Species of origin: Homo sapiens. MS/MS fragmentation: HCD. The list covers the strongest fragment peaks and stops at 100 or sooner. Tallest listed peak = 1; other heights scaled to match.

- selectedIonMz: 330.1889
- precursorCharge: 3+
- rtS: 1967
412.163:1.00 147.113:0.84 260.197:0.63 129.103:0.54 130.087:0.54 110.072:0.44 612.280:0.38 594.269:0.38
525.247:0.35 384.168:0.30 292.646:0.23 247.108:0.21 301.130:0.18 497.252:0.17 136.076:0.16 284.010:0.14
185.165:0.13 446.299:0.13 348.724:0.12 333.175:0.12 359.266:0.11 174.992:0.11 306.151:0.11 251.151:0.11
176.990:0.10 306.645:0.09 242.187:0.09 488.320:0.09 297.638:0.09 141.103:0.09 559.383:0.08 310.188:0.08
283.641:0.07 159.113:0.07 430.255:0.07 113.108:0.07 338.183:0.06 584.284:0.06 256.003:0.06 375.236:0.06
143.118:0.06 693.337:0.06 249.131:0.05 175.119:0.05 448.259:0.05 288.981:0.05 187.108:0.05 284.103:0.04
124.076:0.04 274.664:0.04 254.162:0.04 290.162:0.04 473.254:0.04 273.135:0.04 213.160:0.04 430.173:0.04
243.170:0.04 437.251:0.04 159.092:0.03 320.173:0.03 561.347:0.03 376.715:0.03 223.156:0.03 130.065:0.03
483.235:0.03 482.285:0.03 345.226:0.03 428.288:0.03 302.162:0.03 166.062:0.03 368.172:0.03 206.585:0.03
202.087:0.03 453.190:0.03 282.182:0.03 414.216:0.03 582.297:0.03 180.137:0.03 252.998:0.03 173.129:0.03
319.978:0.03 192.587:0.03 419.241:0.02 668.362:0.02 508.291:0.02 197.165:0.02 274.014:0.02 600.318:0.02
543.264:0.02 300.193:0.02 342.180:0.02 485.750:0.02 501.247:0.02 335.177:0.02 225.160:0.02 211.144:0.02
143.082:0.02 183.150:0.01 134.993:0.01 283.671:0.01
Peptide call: EYHLSVIK, probability 0.99
Modified residues: none | Theoretical neutral mass: 987.5389 Da | Bond coverage: 7 of 7 | Protein's organism: Homo sapiens
Peak annotations:
immonium H: 110.072
y1-18: 129.103
y1-17: 130.087
immonium Y: 136.076
y1: 147.113
internal SV-28: 159.113
y3(2+): 180.137
internal VI-28: 185.165
internal SV: 187.108
b3-18(2+): 206.585
internal VI: 213.160
internal HL-28: 223.156
y2-18: 242.187
y2-17: 243.170
internal HL: 251.151
y2: 260.197
internal YH-28: 273.135
internal LSV-18: 282.182
internal LSV: 300.193
internal YH: 301.130
b5-18(2+): 306.645
internal HLS-18: 320.173
internal HLS: 338.183
y6(2+): 348.724
y3: 359.266
b3-18: 412.163
internal YHL: 414.216
y4-18: 428.288
b3: 430.173
y7(2+): 430.255
internal HLSV: 437.251
y4: 446.299
internal YHLS: 501.247
b4-18: 525.247
y5: 559.383
b5-18: 612.280